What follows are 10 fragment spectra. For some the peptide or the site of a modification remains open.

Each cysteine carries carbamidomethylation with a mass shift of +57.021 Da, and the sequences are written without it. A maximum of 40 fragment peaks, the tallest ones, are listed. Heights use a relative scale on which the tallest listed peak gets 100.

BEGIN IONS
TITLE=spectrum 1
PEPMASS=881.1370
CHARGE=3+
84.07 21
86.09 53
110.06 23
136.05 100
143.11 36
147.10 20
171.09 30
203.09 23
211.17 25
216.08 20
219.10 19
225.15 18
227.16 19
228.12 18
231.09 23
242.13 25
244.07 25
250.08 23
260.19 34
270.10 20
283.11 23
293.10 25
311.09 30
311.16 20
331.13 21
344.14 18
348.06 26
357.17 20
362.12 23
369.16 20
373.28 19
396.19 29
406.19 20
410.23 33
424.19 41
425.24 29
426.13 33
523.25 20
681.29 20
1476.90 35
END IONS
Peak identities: y2 = 260.19 | b4 = 357.17 | y3 = 373.28 | b5-H2O = 396.19
First choice: GLADGLVSGAAHS[Phospho]TADTVRPALQIIK, 20% / GLADGLVSGAAHSTADT[Phospho]VRPALQIIK, 20% / GLADGLVSGAAHST[Phospho]ADTVRPALQIIK, 10% / GLADGLVS[Phospho]GAAHSTADTVRPALQIIK, 10%
These differ only in where the modification sits.

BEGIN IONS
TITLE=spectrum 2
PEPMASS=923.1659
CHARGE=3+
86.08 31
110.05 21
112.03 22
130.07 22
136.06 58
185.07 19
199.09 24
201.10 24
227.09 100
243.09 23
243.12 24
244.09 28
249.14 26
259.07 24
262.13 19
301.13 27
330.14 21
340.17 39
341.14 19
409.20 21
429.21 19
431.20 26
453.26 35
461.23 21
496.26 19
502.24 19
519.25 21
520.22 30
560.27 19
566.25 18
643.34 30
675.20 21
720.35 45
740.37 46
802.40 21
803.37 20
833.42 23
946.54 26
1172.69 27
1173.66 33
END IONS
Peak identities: b5 = 519.25 | y4 = 520.22 | y6 = 720.35 | y7 = 833.42
First choice: AGNLYTQAASATAYLVPEILSIEEDK, 60%

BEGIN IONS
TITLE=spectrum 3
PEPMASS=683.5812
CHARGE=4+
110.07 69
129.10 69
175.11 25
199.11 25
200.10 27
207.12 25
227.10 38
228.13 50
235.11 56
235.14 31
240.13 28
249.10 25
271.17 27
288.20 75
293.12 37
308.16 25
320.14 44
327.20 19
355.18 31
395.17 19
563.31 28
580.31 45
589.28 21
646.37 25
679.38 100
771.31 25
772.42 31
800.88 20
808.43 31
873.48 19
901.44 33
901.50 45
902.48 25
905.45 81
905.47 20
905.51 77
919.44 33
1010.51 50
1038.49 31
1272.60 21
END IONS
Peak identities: b2 = 228.13 | y2-NH3 = 271.17 | y2 = 288.20 | b3 = 327.20 | y4 = 580.31 | b5 = 646.37 | y5 = 679.38 | b7-H3PO4 = 772.42 | b14-H3PO4^2+ = 800.88 | y6 = 808.43 | b8-H3PO4 = 901.44 | y7 = 905.47 | b9-H3PO4 = 1038.49 | b11-H3PO4 = 1272.60
First choice: LNVYRGS[Phospho]EHPHEAQKPEVYELR, 99%
Modifications: phosphorylation on S7; Theoretical neutral mass: 2730.2915 Da; Organism: Bacillus subtilis

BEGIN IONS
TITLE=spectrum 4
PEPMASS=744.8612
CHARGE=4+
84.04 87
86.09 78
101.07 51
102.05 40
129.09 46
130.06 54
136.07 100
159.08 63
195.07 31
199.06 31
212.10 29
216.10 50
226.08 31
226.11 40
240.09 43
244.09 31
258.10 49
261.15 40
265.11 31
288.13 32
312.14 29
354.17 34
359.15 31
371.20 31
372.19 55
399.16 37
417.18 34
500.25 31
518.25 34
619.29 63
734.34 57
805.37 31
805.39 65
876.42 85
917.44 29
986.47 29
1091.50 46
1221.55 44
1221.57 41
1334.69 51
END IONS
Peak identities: y6-NH3^2+ = 359.15 | y3-NH3 = 372.19 | y4-H2O = 500.25 | y5 = 619.29 | y6 = 734.34 | y7 = 805.37 | y8 = 876.42 | y9-H2O = 986.47 | y10 = 1091.50 | b10-H2O = 1221.57
First choice: WTQELQHTQSIYEQISQAADTEQNK, 60%

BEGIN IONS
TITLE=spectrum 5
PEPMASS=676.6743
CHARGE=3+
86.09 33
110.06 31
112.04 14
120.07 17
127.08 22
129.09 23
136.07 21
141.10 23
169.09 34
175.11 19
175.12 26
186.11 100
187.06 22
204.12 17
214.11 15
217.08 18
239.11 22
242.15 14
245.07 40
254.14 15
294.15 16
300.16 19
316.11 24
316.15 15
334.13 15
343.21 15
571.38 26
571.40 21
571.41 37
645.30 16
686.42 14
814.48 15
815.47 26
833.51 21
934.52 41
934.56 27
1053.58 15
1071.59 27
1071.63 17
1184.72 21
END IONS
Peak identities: y1 = 175.12 | y5 = 571.40 | y6 = 686.42 | y7-H2O = 815.47 | y8 = 934.52 | y9-H2O = 1053.58 | y9 = 1071.59
First choice: NVADAEDELHTFDALLVR, 90%
Modifications: none; Theoretical neutral mass: 2026.9960 Da; Organism: Bacillus subtilis

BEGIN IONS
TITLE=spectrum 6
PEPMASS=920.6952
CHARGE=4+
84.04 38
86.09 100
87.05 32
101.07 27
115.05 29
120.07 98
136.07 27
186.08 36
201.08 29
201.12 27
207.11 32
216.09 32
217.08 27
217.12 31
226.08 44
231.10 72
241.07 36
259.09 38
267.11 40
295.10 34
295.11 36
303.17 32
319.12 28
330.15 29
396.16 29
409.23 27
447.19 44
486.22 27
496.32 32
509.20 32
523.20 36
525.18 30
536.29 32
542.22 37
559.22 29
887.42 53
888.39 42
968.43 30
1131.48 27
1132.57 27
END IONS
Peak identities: b2 = 295.11 | b3 = 396.16 | y4 = 496.32
First choice: M[Oxidation]FTEQLDSIISFAEELNEVNTDNVEPTTHVLK, 60%

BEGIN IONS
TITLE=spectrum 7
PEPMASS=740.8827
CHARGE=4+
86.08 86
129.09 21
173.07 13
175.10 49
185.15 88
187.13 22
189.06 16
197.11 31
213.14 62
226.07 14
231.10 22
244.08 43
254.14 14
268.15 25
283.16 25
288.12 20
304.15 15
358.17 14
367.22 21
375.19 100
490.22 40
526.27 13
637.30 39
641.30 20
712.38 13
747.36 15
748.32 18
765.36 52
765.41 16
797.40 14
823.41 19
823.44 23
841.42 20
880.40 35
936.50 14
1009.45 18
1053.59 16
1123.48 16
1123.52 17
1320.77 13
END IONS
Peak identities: y3-NH3 = 358.17 | y4 = 490.22 | y5 = 637.30 | y6-NH3 = 748.32 | y6 = 765.36 | y9 = 1123.48
First choice: VILTAPGKNEDVTIVMGVNEDQFDAER, 60%

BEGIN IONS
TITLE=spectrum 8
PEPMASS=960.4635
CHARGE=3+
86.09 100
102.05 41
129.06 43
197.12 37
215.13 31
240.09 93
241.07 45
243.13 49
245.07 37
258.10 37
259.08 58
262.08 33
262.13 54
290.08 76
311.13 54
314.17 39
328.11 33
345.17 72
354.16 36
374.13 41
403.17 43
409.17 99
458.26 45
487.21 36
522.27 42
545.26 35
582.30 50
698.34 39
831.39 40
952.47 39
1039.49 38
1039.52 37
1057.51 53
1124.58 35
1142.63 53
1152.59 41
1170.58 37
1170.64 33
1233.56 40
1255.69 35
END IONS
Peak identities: y3 = 409.17 | y4-CH4SO = 458.26 | y4 = 522.27 | b12-NH3^2+ = 698.34 | b9-H2O = 1039.49 | b9 = 1057.51 | b10 = 1170.58
First choice: EQAEELRNSLIEAVCELDEELM[Oxidation]DK, 60%

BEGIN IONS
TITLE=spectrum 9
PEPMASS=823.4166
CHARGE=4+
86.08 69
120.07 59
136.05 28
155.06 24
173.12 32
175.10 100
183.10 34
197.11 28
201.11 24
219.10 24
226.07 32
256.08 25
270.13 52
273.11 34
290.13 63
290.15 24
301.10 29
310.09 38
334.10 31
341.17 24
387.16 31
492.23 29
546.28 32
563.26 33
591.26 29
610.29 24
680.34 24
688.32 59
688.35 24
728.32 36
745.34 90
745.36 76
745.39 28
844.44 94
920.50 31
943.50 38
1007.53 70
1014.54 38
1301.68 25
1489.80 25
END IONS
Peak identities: y2 = 290.15 | y3-H2O = 387.16 | y5 = 591.26 | y6 = 688.32 | y7-NH3 = 728.32 | y7 = 745.34 | y9 = 943.50 | y10 = 1014.54
First choice: LSSITDWEDRNTAVLFGDGAGAAVVGPVSDDR, 60%

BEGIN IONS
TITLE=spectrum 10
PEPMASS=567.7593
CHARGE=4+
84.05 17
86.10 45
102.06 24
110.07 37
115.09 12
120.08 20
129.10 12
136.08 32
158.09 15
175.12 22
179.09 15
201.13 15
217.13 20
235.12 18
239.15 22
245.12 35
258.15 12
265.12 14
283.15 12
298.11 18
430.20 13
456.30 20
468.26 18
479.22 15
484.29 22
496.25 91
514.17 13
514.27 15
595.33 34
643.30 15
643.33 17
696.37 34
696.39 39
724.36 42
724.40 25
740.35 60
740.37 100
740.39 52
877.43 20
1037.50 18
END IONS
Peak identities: Imm-L/I = 86.10 | a1 = 102.06 | Imm-H = 110.07 | Imm-F = 120.08 | Imm-Y = 136.08 | y1-NH3 = 158.09 | y1 = 175.12 | HP internal = 235.12 | y4-NH3 = 479.22 | EVRV internal = 484.29 | y4 = 496.25 | SECH internal = 514.17 | b4 = 514.27 | b5-H2O = 595.33 | y5 = 643.33 | b6-H2O = 724.36 | y6 = 740.37 | y7 = 877.43
First choice: EEVRVEICSECHPFYTGR, 90%
Modifications: only the fixed ones; Theoretical neutral mass: 2267.0099 Da; Organism: Bacillus subtilis

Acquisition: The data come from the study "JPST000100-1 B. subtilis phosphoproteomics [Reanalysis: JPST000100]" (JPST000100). Taxon: Bacillus subtilis. Digestion of the proteins employed trypsin. The mass spectrometer used for acquisition was TripleTOF 5600.